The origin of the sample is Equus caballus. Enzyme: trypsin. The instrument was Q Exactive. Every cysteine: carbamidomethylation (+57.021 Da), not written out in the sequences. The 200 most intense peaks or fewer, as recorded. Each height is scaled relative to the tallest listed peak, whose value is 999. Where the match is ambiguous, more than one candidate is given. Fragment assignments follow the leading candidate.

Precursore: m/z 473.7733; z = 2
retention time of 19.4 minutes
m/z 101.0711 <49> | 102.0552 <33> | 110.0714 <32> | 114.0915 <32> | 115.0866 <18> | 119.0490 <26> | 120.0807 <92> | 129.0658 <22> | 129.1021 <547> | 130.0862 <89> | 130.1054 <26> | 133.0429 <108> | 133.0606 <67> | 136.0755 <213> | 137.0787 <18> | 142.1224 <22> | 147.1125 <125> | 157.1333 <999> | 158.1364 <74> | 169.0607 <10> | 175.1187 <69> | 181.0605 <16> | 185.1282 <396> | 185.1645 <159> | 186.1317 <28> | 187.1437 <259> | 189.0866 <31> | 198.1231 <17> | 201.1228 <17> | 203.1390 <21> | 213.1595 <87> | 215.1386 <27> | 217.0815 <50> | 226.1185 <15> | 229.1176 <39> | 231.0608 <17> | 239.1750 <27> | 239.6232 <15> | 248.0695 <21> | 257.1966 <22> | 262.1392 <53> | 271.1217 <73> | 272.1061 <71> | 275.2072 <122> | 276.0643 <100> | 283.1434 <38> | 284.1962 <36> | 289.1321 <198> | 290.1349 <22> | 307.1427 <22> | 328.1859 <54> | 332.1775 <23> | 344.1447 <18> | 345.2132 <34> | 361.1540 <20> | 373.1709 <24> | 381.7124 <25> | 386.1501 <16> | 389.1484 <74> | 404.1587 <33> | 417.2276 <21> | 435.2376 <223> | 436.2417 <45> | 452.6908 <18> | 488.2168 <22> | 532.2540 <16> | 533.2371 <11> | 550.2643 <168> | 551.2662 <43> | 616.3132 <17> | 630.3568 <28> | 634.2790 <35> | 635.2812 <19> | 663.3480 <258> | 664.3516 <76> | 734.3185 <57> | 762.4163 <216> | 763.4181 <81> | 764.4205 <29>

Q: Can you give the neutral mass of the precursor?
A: Result 945.532 Da; calc: (m/z − 1.00728) × 2.

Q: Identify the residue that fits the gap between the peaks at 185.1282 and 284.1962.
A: The distance between the peaks is 99.0680, which fits the residue mass of valine (V), 99.0684.

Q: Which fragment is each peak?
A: 147.11 (y1) | 275.21 (y2) | 435.24 (y3) | 550.26 (y4) | 663.35 (y5) | 332.18 (y5^2) | 762.42 (y6) | 381.71 (y6^2) | 185.13 (b2) | 284.20 (b3) | 129.10 (y1-H2O) | 130.09 (y1-NH3) | 257.20 (y2-H2O) | 417.23 (y3-H2O) | 532.25 (y4-H2O) | 533.24 (y4-NH3) | 157.13 (a2) | 185.16 (internal-IV-CO) | 201.12 (internal-LD-CO) | 213.16 (internal-IV) | 229.12 (internal-LD) | 248.07 (internal-DC-CO) | 276.06 (internal-DC) | 289.13 (internal-CK) | 328.19 (internal-VLD) | 389.15 (internal-LDC) | 404.16 (internal-DCK) | 488.22 (internal-VLDC) | 133.04 (immonium C(cam)) | 130.11 (y1-H2O 13C) | 158.14 (a2 13C) | 186.13 (b2 13C) | 290.13 (internal-CK 13C) | 436.24 (y3 13C) | 551.27 (y4 13C) | 664.35 (y5 13C) | 763.42 (y6 13C) | 764.42 (y6 13C2)

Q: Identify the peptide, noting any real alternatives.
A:
  AIVLDCKK 0.99